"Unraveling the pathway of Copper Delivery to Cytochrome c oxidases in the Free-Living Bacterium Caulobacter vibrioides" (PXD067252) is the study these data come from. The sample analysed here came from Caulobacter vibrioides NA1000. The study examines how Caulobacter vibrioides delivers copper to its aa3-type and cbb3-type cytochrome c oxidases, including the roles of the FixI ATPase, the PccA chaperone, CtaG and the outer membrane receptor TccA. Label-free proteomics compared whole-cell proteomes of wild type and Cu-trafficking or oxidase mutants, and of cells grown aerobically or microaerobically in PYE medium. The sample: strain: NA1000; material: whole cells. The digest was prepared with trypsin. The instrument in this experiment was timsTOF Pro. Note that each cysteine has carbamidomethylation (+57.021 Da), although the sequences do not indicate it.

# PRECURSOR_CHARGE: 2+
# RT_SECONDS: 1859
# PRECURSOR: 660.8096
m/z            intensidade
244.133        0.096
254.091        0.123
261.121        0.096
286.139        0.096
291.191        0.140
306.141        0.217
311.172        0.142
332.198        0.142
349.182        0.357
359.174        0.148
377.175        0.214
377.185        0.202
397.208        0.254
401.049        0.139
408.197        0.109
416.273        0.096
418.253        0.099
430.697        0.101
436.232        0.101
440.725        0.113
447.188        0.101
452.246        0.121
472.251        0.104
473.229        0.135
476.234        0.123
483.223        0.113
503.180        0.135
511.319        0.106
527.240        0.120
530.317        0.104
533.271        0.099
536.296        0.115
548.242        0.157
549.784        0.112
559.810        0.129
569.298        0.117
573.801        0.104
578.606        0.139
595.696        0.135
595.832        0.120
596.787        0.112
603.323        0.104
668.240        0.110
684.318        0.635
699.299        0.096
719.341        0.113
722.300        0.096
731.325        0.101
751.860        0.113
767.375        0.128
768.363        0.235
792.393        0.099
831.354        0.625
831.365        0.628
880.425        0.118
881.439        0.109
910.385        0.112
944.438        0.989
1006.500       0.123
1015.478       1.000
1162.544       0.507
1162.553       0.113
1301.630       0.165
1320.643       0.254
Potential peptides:
  SAFALM[+15.9949]DTASYK (99%)
Molecular formula: C58H89N13O20S
Precursor mass error: -1.6 ppm
Protein: Conserved hypothetical membrane protein (CCNA_01724, A0A0H3C8N5)
Species: Caulobacter vibrioides
Measured neutral mass: 1319.605 Da
Fragment annotation: [(397.208, "y3"), (569.298, "y5"), (684.318, "y6"), (831.354, "y7"), (944.438, "y8"), (1015.478, "y9"), (1162.544, "y10"), (306.141, "b3"), (377.185, "b4"), (359.174, "b4-H2O"), (472.251, "b5-H2O"), (332.198, "int FAL"), (447.188, "int ALM[+15.9949]D")]